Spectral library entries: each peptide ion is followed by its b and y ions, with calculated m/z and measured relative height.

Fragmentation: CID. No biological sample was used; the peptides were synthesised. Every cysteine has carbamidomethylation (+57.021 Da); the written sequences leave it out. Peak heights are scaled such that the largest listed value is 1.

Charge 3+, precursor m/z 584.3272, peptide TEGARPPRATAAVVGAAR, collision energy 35
BEGIN PEAKS
175.119;0.06 (y1)
231.098;0.05 (b2)
237.145;0.01 (y5++)
246.156;0.01 (y2)
258.132;0.02 (b5++)
288.119;0.03 (b3)
317.193;0.03 (y3)
322.198;0.01 (y7++)
355.185;0.02 (b7++)
359.156;0.03 (b4)
374.215;0.12 (y4)
408.240;0.02 (y9++)
433.236;0.14 (b8++)
473.283;0.17 (y5)
515.257;0.12 (b5)
519.278;0.09 (b10++)
572.352;1.00 (y6)
590.315;0.02 (b12++)
612.310;0.02 (b6)
618.862;0.53 (y13++)
639.849;0.14 (b13++)
643.389;0.10 (y7)
689.383;0.15 (b14++)
709.363;0.04 (b7)
714.426;0.07 (y8)
717.894;0.11 (b15++)
732.431;0.09 (y15++)
753.413;0.55 (b16++)
760.942;0.03 (y16++)
788.931;0.33 (b17++)
815.473;0.07 (y9)
825.463;0.03 (y17++)
865.464;0.01 (b8)
886.510;0.11 (y10)
936.501;0.01 (b9)
1037.549;0.01 (b10)
1042.612;0.01 (y11)
1179.623;0.01 (b12)
END PEAKS

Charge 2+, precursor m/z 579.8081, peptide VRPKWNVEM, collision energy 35
BEGIN PEAKS
241.166;0.01 (b4++)
256.177;1.00 (b2)
279.101;0.20 (y2)
334.206;0.04 (b5++)
353.230;0.03 (b3)
378.169;0.17 (y3)
391.227;0.09 (b6++)
403.697;0.02 (y6++)
440.761;0.35 (b7++)
452.223;0.02 (y7++)
481.325;0.37 (b4)
492.212;0.07 (y4)
505.283;0.94 (b8++)
530.274;0.10 (y8++)
667.404;0.30 (b5)
678.292;0.09 (y5)
781.447;0.35 (b6)
806.387;0.01 (y6)
880.515;0.72 (b7)
903.439;0.71 (y7)
1009.558;0.12 (b8)
1059.540;0.01 (y8)
END PEAKS

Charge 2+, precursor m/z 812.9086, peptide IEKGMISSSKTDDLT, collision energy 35
BEGIN PEAKS
243.134;0.01 (b2)
348.177;0.01 (y3)
371.229;0.03 (b3)
380.207;0.01 (b7++)
390.193;0.01 (y7++)
428.250;0.04 (b4)
463.203;0.01 (y4)
467.239;0.01 (b9++)
477.225;0.01 (y9++)
531.287;0.01 (b10++)
559.291;0.12 (b5)
564.251;0.02 (y5)
581.810;0.02 (b11++)
599.287;0.01 (y11++)
639.324;0.17 (b12++)
672.375;0.32 (b6)
691.845;0.53 (y13++)
692.346;0.53 (y6)
696.837;0.45 (b13++)
753.379;1.00 (b14++)
756.367;0.07 (y14++)
759.407;0.11 (b7)
779.378;0.07 (y7)
846.439;0.05 (b8)
866.410;0.09 (y8)
933.471;0.05 (b9)
953.442;0.36 (y9)
1061.566;0.08 (b10)
1066.526;0.16 (y10)
1162.614;0.02 (b11)
1197.567;0.04 (y11)
1254.588;0.19 (y12)
1277.641;0.05 (b12)
1382.683;0.02 (y13)
1392.667;0.04 (b13)
1505.752;0.01 (b14)
1511.726;0.01 (y14)
END PEAKS

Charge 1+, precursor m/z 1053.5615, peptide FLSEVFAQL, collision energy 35
BEGIN PEAKS
331.198;0.01 (y3)
348.192;0.01 (b3)
477.234;0.05 (b4)
478.266;0.12 (y4)
576.303;0.24 (b5)
577.334;0.07 (y5)
706.377;0.07 (y6)
723.371;0.32 (b6)
793.409;0.15 (y7)
794.408;0.78 (b7)
906.493;0.01 (y8)
922.467;1.00 (b8)
END PEAKS

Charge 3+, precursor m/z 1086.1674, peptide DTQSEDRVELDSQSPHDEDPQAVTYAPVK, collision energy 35
BEGIN PEAKS
343.234;0.08 (y3)
345.140;0.01 (b3)
389.229;0.01 (y7++)
414.271;0.09 (y4)
416.675;0.01 (b7++)
432.173;0.01 (b4)
488.777;0.01 (y9++)
537.303;0.02 (y10++)
561.215;0.01 (b5)
577.334;0.05 (y5)
587.273;0.01 (b10++)
644.786;0.01 (b11++)
659.338;0.01 (y12++)
676.242;0.01 (b6)
678.382;0.20 (y6)
688.302;0.01 (b12++)
752.332;0.01 (b13++)
777.451;0.07 (y7)
785.381;0.16 (y14++)
795.848;0.02 (b14++)
832.343;0.04 (b7)
833.907;0.42 (y15++)
848.488;0.05 (y8)
877.423;0.05 (y16++)
912.903;0.18 (b16++)
931.412;0.05 (b8)
941.453;0.02 (y17++)
970.417;0.24 (b17++)
976.546;0.08 (y9)
984.969;0.65 (y18++)
1034.938;0.28 (b18++)
1042.482;0.14 (y19++)
1060.454;0.22 (b9)
1073.599;1.00 (y10)
1092.452;0.09 (b19++)
1099.024;0.02 (y20++)
1140.978;0.02 (b20++)
1163.545;0.03 (y21++)
1173.538;0.18 (b10)
1188.626;0.21 (y11)
1205.007;0.13 (b21++)
1213.079;0.02 (y22++)
1240.526;0.16 (b22++)
1288.565;0.70 (b11)
1317.668;0.15 (y12)
1340.584;0.07 (b24++)
1348.644;0.02 (y24++)
1375.597;0.06 (b12)
1413.165;0.16 (y25++)
1422.116;0.13 (b25++)
1432.695;0.22 (y13)
1456.681;0.03 (y26++)
1457.634;0.53 (b26++)
1503.656;0.21 (b13)
1520.710;0.01 (y27++)
1555.695;0.09 (b28++)
1569.754;0.05 (y14)
1590.688;0.35 (b14)
1666.807;0.07 (y15)
1687.741;0.02 (b15)
1753.839;0.02 (y16)
1824.799;0.01 (b16)
1881.898;0.01 (y17)
1939.826;0.01 (b17)
1968.930;0.01 (y18)
END PEAKS

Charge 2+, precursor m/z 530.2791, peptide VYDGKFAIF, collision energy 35
BEGIN PEAKS
166.086;0.16 (y1)
263.139;0.27 (b2)
279.170;0.06 (y2)
282.145;0.01 (b5++)
313.189;0.01 (y5++)
341.700;0.01 (y6++)
350.207;0.01 (y3)
355.679;0.01 (b6++)
378.166;0.09 (b3)
391.198;0.01 (b7++)
399.213;0.01 (y7++)
435.187;0.01 (b4)
447.740;0.13 (b8++)
480.745;0.03 (y8++)
497.276;0.02 (y4)
563.282;0.03 (b5)
625.371;0.01 (y5)
682.392;0.14 (y6)
710.351;0.01 (b6)
781.388;0.15 (b7)
797.419;1.00 (y7)
894.472;0.62 (b8)
960.483;0.07 (y8)
END PEAKS

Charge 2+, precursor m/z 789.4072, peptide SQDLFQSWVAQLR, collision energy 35
BEGIN PEAKS
288.203;0.17 (y2)
331.125;0.23 (b3)
416.262;0.40 (y3)
430.243;0.01 (y7++)
444.209;0.16 (b4)
487.299;1.00 (y4)
494.272;0.01 (y8++)
567.806;0.02 (y9++)
586.367;0.56 (y5)
591.277;0.26 (b5)
624.348;0.02 (y10++)
681.862;0.04 (y11++)
719.336;0.24 (b6)
745.891;0.01 (y12++)
772.446;0.52 (y6)
806.368;0.08 (b7)
859.478;0.89 (y7)
987.537;0.76 (y8)
992.447;0.16 (b8)
1091.516;0.34 (b9)
1134.605;0.65 (y9)
1162.553;0.17 (b10)
1247.690;0.10 (y10)
1290.611;0.17 (b11)
1362.716;0.20 (y11)
1403.695;0.16 (b12)
END PEAKS

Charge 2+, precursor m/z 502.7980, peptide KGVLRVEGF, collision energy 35
BEGIN PEAKS
166.086;0.17 (y1)
186.124;0.03 (b2)
223.108;0.07 (y2)
277.692;0.05 (b5++)
285.192;0.02 (b3)
304.164;0.01 (y5++)
327.227;0.01 (b6++)
352.150;0.01 (y3)
391.748;0.24 (b7++)
398.276;0.07 (b4)
410.240;0.05 (y7++)
420.259;0.26 (b8++)
451.219;0.03 (y4)
554.377;0.07 (b5)
607.320;0.11 (y5)
653.446;0.05 (b6)
720.404;0.23 (y6)
782.488;0.04 (b7)
819.472;0.12 (y7)
839.510;0.11 (b8)
876.494;1.00 (y8)
END PEAKS

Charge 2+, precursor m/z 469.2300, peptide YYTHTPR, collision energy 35
BEGIN PEAKS
175.119;0.06 (y1)
255.643;0.09 (y4++)
272.172;0.51 (y2)
283.124;0.01 (b4++)
306.167;0.50 (y5++)
327.134;0.30 (b2)
333.648;0.01 (b5++)
373.219;0.49 (y3)
382.174;0.02 (b6++)
387.698;0.25 (y6++)
428.182;0.20 (b3)
510.278;0.51 (y4)
565.241;0.14 (b4)
611.326;1.00 (y5)
666.288;0.34 (b5)
763.341;0.01 (b6)
774.389;0.05 (y6)
END PEAKS